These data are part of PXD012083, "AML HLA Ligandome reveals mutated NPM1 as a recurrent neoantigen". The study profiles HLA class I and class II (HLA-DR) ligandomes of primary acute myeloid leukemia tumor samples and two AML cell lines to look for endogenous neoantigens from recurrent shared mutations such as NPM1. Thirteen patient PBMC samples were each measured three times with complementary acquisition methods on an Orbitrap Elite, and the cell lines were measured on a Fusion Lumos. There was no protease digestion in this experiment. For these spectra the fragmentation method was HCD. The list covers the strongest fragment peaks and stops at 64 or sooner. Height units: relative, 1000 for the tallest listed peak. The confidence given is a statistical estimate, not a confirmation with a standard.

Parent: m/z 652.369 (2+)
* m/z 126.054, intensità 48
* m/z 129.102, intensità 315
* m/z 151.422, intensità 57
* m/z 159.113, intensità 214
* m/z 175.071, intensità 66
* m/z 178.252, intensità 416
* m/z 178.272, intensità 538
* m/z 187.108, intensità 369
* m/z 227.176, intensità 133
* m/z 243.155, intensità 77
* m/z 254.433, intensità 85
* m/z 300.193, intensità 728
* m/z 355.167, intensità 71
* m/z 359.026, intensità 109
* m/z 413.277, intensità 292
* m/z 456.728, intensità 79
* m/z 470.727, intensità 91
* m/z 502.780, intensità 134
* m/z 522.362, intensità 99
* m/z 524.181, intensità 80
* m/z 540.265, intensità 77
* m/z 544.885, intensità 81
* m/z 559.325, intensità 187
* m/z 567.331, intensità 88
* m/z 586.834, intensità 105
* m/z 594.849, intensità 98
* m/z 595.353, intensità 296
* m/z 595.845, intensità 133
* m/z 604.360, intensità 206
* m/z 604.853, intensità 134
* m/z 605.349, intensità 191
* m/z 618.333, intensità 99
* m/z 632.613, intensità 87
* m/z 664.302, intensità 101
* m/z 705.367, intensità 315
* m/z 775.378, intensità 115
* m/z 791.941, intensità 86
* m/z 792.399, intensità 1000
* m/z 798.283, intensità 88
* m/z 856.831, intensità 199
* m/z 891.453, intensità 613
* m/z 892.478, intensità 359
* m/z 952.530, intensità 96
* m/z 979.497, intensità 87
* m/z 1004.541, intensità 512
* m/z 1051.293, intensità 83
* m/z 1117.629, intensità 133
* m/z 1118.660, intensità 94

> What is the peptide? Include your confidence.
#1 SVILVSSGSRGNK [99%]

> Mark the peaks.
618.333 → y(6)
705.367 → y(7)
792.399 → y(8)
1004.541 → y(10)
502.780 → y(10)++
1117.629 → y(11)
559.325 → y(11)++
187.108 → b(2)
300.193 → b(3)
413.277 → b(4)
129.102 → y(1)-H2O
775.378 → y(8)-NH3
159.113 → a(2)
175.071 → internal SS
227.176 → internal IL

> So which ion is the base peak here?
That peak, m/z 792.399, is y(8): the last 8 residues (SSGSRGNK), charge 1+.